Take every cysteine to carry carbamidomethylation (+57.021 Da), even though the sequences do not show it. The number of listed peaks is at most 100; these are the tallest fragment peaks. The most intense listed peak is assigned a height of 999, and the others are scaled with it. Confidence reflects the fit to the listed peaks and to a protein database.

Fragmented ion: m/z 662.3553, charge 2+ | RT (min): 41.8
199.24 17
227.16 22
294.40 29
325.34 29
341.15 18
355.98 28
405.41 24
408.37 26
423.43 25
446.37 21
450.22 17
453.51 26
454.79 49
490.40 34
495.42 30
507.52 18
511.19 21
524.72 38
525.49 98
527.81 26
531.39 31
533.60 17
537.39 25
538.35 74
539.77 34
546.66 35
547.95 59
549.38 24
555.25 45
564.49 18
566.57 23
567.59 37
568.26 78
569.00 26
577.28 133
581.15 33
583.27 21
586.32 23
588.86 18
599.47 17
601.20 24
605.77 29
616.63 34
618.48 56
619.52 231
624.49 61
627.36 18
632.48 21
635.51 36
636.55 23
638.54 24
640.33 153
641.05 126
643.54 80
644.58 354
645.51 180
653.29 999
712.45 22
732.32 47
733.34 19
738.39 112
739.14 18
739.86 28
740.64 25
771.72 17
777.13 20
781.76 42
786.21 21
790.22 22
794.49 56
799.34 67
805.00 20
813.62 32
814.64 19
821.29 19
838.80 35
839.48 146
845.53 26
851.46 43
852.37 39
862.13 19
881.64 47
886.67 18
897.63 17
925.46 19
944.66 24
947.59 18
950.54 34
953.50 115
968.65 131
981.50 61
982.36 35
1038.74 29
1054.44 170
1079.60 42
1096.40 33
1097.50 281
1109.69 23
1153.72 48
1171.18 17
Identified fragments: 325.34 y3 +GDK[Label:13C(6)], 525.49 y5 +SL, 624.49 y6 +V, 738.39 y7 +N, 839.48 y8 +T, 968.65 y9 +E, 1097.50 y10 +E, 227.16 b2 +IL, 586.32 b5 +EET, 799.34 b7 +NV, 950.54 y9-H2O, 1079.60 y10-H2O, 568.26 b5-H2O, 981.50 b9-H2O, 1153.72 b11-H2O, 653.29 precursor-H2O^2, 982.36 b9-H2O iso1
Peptide call: ILEETNVSLGDK[Label:13C(6)]
Certainty: near certain
Modifications: a heavy SILAC label on K12
Chemical formula: C50[13C]6H96N14O22
Calculated mass: 1322.7025 Da
Explained intensity: 39%
Bond coverage: 7 of 11
From protein: Transport and Golgi organization protein 1 homolog (Mia3, Q8BI84)
Protein's organism: Mus musculus
Precursor neutral mass: 1322.696 Da
Residues whose order the peaks leave open: S8-L9, G10-K12

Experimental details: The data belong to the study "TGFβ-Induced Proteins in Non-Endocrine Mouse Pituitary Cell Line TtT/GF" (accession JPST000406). The sample analysed here came from Mus musculus. Experimental condition: strain: TtT/GF; material: cultured cells; silac mix: vehicle (light) and TGFβ (heavy); fraction: fraction 2. The peptides come from proteins digested with trypsin. Spectrometer: LTQ Orbitrap. Expect fragment mass errors of up to 0.5 m/z.